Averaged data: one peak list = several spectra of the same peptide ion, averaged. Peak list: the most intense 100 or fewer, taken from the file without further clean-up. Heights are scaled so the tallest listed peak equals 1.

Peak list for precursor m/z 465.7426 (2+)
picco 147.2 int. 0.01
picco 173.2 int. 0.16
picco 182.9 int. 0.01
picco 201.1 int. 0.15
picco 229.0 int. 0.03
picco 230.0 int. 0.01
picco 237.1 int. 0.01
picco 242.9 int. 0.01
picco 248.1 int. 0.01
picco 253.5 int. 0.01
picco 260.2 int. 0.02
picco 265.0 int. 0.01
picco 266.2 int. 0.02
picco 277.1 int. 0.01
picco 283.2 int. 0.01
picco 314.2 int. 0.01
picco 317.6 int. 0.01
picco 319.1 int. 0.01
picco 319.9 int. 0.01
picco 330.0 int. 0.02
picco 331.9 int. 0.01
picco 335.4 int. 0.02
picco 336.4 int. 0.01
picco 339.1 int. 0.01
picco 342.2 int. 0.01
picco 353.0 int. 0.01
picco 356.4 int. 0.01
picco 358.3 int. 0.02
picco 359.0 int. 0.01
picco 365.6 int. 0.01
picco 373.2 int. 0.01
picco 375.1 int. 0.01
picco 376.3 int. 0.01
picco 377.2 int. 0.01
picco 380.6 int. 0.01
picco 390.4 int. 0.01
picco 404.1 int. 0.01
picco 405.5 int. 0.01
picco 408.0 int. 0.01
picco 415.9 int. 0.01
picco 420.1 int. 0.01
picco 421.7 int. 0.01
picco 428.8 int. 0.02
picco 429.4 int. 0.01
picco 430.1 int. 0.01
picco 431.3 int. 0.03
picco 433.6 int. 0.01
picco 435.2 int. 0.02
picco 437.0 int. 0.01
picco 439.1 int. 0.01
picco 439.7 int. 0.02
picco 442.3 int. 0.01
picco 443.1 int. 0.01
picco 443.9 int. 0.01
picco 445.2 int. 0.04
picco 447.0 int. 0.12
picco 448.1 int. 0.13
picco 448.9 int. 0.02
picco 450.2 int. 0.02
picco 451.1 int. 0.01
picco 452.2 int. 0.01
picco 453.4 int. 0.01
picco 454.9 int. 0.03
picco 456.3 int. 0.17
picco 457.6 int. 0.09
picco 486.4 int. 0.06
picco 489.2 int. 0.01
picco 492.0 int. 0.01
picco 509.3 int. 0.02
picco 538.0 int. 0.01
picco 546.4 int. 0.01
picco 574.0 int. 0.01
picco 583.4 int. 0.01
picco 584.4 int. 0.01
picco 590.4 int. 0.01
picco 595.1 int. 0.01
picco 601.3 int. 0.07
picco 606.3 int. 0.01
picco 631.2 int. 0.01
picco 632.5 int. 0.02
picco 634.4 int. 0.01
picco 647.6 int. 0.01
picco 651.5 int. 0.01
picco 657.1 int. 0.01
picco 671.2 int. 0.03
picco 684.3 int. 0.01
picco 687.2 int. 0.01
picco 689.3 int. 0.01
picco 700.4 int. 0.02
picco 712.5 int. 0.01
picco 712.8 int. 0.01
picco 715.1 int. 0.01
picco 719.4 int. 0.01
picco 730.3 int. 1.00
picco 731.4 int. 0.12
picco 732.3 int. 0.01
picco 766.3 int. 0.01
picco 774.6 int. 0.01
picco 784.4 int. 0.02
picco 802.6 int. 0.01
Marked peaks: y4+ 486.4; y5+ 601.3; y6+ 730.3; b2+ 201.1; b4+ 445.2; b6+ 671.2; a2+ 173.2; precursor-NH3++ 457.6; y6+ M+1 731.4
Proposed sequence: TVEDPELK (confidence 0.95)
Modified residues: none | Share of listed intensity explained: 54% | Backbone bonds with an ion: 4 of 7 | Source protein: Uncharacterized protein C15A10.07 (SPAC15A10.07, O13727) | Protein positions: 7-14

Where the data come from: The sample derives from Schizosaccharomyces pombe. Spectra were acquired by CID fragmentation. Fragments were measured at unit resolution, so match them within 0.5 m/z.